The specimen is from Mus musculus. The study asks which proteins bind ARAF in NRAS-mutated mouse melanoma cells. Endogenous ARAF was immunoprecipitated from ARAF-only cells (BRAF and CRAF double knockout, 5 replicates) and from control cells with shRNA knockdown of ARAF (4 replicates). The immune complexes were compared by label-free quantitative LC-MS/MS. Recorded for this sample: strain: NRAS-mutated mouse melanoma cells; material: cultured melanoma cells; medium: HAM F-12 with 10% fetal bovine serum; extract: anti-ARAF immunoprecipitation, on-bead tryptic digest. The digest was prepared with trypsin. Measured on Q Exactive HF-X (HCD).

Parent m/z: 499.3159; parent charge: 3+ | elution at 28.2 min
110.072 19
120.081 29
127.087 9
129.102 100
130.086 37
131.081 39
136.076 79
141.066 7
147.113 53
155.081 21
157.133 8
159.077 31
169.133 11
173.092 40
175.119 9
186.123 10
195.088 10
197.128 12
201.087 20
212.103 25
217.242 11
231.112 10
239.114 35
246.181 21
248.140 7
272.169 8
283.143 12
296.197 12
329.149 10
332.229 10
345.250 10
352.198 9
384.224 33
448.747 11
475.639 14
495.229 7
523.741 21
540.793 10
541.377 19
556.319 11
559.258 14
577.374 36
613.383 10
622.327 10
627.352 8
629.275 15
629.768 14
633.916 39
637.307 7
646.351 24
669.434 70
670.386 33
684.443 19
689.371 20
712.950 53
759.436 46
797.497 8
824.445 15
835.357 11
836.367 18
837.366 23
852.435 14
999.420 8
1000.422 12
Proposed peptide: ASAILRSQKPVVVK, 99%
Precursor mass error: +0.9 ppm | Share of listed intensity explained: 40% | Cleavages seen: 7 of 13 | Species: Mus musculus | Measured neutral mass: 1494.926 Da | Order not fixed by the main ion series: L5-V11
Interpreted peaks: 129.102 = y1-18, 130.086 = y1-17, 131.081 = a2, 141.066 = b2-18, 147.113 = y1, 159.077 = b2, 212.103 = b3-18, 246.181 = y2, 296.197 = int PVV, 345.250 = y3, 475.639 = y13^3+, 577.374 = y10^2+, 633.916 = y11^2+, 669.434 = y12^2+, 712.950 = y13^2+